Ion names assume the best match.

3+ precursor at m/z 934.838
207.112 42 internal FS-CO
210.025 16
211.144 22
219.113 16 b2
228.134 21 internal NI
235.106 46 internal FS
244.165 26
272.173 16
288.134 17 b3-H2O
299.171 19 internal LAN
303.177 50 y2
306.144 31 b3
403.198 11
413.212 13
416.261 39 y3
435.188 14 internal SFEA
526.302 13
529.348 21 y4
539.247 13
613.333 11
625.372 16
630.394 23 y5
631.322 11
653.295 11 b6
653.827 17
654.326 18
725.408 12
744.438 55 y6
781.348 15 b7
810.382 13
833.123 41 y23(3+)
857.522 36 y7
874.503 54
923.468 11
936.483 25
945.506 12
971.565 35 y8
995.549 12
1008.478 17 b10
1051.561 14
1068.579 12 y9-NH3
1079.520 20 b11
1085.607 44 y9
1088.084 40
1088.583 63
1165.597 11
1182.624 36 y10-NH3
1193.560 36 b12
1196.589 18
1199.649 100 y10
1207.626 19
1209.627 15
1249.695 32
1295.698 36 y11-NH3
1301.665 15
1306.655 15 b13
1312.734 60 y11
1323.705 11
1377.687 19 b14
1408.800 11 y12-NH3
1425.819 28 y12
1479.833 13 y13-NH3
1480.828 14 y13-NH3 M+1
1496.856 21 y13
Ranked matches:
#1 AFSFEAQGGLANIAILNNNLNTLIQR | 0.99
Explained intensity: 64%; Bond coverage: 19 of 25; Species: Homo sapiens

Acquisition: Biological source: Homo sapiens. Sample details: material: lung tissue; clinical group: lung adenocarcinoma tumor; method: nanoLC-MS/MS, Q Exactive Plus, data-dependent, label-free. Fragmentation used: HCD.